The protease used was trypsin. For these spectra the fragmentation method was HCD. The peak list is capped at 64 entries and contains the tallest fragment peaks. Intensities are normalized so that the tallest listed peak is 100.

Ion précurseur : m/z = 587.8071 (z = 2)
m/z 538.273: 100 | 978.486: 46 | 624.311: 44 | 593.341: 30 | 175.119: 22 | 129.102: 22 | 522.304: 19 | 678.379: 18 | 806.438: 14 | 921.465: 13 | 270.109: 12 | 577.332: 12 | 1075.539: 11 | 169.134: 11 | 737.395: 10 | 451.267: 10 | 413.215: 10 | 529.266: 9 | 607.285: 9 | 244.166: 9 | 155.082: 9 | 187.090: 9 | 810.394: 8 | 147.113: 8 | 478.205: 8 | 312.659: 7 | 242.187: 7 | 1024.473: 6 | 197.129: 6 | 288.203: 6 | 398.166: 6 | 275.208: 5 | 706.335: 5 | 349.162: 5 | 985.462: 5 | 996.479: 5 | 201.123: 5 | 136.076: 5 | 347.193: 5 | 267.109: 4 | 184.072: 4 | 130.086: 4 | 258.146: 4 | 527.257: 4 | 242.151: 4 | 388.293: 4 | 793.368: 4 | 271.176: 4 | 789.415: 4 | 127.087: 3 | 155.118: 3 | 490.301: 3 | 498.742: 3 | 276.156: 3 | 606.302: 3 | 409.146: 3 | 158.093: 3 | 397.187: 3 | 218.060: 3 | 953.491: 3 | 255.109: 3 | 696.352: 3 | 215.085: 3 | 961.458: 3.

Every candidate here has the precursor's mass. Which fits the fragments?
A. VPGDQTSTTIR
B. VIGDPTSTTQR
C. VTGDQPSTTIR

VPGDQTSTTIR, labeled A. Matched b and y ion counts: 11 for A, 3 for B and 8 for C.

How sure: very strong, 99%
Peaks accounted for:
- 127.087: int(PG-CO)
- 155.082: int(PG)
- 158.093: y1-NH3
- 169.134: a2
- 175.119: y1
- 197.129: b2
- 270.109: int(PGD)
- 271.176: y2-NH3
- 288.203: y2
- 398.166: int(PGDQ)
- 490.301: y4
- 529.266: y10-H2O(2+)
- 538.273: y10(2+)
- 577.332: y5
- 678.379: y6
- 789.415: y7-NH3
- 806.438: y7
- 921.465: y8
- 961.458: y9-NH3
- 978.486: y9
- 1075.539: y10